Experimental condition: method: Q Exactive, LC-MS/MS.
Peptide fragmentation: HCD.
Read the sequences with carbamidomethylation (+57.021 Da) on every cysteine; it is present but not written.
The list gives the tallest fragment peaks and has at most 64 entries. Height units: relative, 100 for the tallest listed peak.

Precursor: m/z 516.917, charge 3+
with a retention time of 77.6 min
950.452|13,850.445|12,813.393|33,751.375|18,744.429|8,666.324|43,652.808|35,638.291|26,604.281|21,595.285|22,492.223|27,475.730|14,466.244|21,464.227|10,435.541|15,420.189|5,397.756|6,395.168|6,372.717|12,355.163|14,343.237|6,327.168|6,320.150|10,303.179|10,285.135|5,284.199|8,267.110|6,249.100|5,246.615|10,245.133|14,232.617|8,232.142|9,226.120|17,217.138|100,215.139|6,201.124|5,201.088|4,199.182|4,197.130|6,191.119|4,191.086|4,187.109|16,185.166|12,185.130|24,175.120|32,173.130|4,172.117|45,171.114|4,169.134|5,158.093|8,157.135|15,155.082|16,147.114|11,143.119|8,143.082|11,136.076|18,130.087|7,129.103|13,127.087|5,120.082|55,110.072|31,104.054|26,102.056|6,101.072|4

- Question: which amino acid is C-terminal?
  Arginine, written R.

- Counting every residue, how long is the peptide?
  The peptide has 14 residues.

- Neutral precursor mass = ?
  1547.729 Da, i.e. (m/z − 1.00728) × 3.

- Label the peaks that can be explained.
  175.120: y1 +R; 232.142: y2 +G; 303.179: y3 +A; 466.244: y4 +Y; 595.285: y5 +E; 666.324: y6 +A; 813.393: y7 +F; 950.452: y8 +H; 475.730: y8 2+; 604.281: y11 2+ +GAE; 652.808: y12 2+ +P; 435.541: y12 3+; 245.133: b2 +ML; 158.093: y1-NH3; 217.138: a2; 127.087: int PG-CO; 155.082: int PG; 201.088: int AE; 226.120: int PGA; 249.100: int EH-H2O; 267.110: int EH; 285.135: int HF; 355.163: int PGAE; 395.168: int GAEH; 492.223: int PGAEH; 102.056: Imm-E; 104.054: Imm-M; 110.072: Imm-H; 120.082: Imm-F; 136.076: Imm-Y

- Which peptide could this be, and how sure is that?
  MLPGAEHFAEYAGR (confidence 0.99)